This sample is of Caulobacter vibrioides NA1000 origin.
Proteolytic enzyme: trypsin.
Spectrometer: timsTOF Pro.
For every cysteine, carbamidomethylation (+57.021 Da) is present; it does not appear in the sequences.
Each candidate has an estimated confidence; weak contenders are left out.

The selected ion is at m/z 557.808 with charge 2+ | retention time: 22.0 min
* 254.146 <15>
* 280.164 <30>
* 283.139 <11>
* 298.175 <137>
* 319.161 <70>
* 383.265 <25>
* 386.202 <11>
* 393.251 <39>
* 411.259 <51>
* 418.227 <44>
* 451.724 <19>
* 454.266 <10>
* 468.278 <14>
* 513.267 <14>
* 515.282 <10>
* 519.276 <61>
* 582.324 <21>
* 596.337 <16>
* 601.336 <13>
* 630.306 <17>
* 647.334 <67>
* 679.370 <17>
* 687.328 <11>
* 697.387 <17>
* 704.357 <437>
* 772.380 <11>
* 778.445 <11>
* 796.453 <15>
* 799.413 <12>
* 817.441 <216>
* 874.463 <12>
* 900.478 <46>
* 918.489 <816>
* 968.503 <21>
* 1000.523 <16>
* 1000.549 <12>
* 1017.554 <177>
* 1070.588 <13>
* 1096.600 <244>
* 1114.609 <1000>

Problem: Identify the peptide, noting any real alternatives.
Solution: PVTLGQTVGDK (prob. 0.99)

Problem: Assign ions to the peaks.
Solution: b(3)-H2O (280.164) | b(3) (298.175) | y(3) (319.161) | a(4) (383.265) | int GQTV (386.202) | b(4)-H2O (393.251) | b(4) (411.259) | y(4) (418.227) | b(5) (468.278) | y(5) (519.276) | b(6) (596.337) | y(6)-NH3 (630.306) | y(6) (647.334) | b(7)-H2O (679.370) | y(7)-NH3 (687.328) | b(7) (697.387) | y(7) (704.357) | b(8)-H2O (778.445) | b(8) (796.453) | y(8) (817.441) | y(9)-H2O (900.478) | y(9) (918.489) | b(10) (968.503) | y(10)-NH3 (1000.523) | y(10) (1017.554) | p (1114.609)

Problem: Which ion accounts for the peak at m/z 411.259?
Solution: The ion at m/z 411.259 is b(4), corresponding to the first 4 residues (PVTL), charge 1+.

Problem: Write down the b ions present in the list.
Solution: b3, b4, b5, b6, b7, b8 and b10.

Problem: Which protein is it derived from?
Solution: Periplasmic multidrug efflux lipoprotein (CCNA_00851, A0A0H3C5Q7), residues 336 to 346.

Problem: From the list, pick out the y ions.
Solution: y3, y4, y5, y6, y7, y8, y9 and y10.